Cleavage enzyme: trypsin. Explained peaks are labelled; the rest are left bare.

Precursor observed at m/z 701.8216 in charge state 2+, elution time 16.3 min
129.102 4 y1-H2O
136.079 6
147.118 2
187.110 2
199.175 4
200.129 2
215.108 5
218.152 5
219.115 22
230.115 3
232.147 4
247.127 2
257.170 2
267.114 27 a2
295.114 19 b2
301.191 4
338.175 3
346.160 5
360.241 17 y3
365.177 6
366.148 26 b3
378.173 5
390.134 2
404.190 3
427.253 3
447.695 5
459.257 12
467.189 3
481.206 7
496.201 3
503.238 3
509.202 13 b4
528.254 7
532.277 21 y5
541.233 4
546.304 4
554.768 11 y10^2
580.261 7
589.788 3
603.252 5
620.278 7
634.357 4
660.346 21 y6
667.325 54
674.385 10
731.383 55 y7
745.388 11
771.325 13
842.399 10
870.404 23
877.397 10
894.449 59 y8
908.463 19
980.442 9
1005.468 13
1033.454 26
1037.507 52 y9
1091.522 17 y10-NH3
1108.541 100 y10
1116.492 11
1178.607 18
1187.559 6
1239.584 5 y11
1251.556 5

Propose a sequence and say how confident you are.
YMAE[+14.0157]YAQGDGRK 0.90

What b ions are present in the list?
b2, b3 and b4.